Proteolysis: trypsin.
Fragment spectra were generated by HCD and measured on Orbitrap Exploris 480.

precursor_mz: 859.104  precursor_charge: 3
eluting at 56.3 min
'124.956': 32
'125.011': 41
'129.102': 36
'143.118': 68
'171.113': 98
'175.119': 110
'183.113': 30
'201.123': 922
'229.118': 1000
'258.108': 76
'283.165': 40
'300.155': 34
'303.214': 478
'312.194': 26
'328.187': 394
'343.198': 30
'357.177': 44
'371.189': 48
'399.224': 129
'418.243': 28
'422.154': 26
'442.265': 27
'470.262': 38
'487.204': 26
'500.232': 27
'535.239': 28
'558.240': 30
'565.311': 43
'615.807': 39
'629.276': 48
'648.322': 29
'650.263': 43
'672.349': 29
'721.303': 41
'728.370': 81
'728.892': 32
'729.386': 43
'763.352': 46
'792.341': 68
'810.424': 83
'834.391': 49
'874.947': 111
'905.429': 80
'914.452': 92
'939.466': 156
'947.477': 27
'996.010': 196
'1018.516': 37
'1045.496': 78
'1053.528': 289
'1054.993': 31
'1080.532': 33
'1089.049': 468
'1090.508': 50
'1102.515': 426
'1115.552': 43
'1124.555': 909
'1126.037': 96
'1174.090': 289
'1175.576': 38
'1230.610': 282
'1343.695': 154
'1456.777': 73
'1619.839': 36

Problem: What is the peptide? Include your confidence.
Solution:
* DLVAADLEEYLIKGMWYFDKR: almost certain

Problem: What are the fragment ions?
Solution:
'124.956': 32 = ?
'125.011': 41 = ?
'129.102': 36 = ?
'143.118': 68 = internal VA-28
'171.113': 98 = internal VA
'175.119': 110 = y1
'183.113': 30 = ?
'201.123': 922 = a2
'229.118': 1000 = b2
'258.108': 76 = internal AAD
'283.165': 40 = ?
'300.155': 34 = internal ADL
'303.214': 478 = y2
'312.194': 26 = ?
'328.187': 394 = b3
'343.198': 30 = ?
'357.177': 44 = internal VAAD
'371.189': 48 = ?
'399.224': 129 = b4
'418.243': 28 = y3
'422.154': 26 = internal EEY
'442.265': 27 = a5
'470.262': 38 = b5
'487.204': 26 = internal DLEE
'500.232': 27 = ?
'535.239': 28 = internal LEEY
'558.240': 30 = ?
'565.311': 43 = y4
'615.807': 39 = y9^2
'629.276': 48 = ?
'648.322': 29 = ?
'650.263': 43 = ?
'672.349': 29 = y10^2
'721.303': 41 = ?
'728.370': 81 = y5
'728.892': 32 = y11^2
'729.386': 43 = ?
'763.352': 46 = ?
'792.341': 68 = ?
'810.424': 83 = y12^2
'834.391': 49 = ?
'874.947': 111 = y13^2
'905.429': 80 = ?
'914.452': 92 = y6
'939.466': 156 = y14^2
'947.477': 27 = ?
'996.010': 196 = y15^2
'1018.516': 37 = ?
'1045.496': 78 = y7
'1053.528': 289 = y16^2
'1054.993': 31 = ?
'1080.532': 33 = y17-17^2
'1089.049': 468 = y17^2
'1090.508': 50 = ?
'1102.515': 426 = y8
'1115.552': 43 = y18-18^2
'1124.555': 909 = y18^2
'1126.037': 96 = ?
'1174.090': 289 = y19^2
'1175.576': 38 = ?
'1230.610': 282 = y9
'1343.695': 154 = y10
'1456.777': 73 = y11
'1619.839': 36 = y12

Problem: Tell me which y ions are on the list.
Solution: y1, y2, y3, y4, y5, y6, y7, y8, y9, y10, y11, y12, y13, y14, y15, y16, y17, y18 and y19.

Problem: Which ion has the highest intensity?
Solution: The signal at m/z 229.118 corresponds to b2, namely the first 2 residues (DL), charge 1+.

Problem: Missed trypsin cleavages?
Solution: The number of missed sites is 2: after K13 and K20.

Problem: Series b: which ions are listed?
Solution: b2, b3, b4 and b5.